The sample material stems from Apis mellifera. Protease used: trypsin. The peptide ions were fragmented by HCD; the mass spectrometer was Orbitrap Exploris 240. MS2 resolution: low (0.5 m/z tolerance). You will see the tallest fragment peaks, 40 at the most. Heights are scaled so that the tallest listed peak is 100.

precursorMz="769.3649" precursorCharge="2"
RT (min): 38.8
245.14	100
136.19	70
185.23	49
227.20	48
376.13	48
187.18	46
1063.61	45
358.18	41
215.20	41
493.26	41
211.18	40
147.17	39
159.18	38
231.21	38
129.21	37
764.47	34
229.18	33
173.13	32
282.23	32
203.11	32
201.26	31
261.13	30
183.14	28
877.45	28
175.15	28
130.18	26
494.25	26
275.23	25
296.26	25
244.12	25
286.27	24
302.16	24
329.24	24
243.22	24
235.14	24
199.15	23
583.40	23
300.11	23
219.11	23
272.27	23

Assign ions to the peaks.
147.17 = y1 | 275.23 = y3 | 493.26 = y5 | 764.47 = y8 | 877.45 = y9 | 1063.61 = y11 | 245.14 = b2 | 376.13 = b3 | 129.21 = y1-H2O | 227.20 = b2-H2O | 358.18 = b3-H2O

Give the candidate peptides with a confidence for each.
EDMVGELGTLSMGAK
Reliability: confident

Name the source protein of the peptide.
Bifunctional glutamate/proline--tRNA ligase (LOC725395, A0A7M7SS21), residues 1517 to 1531.

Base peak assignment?
The annotation at m/z 245.14 is b2, which stands for the first 2 residues (ED), charge 1+.

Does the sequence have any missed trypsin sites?
No missed cleavages.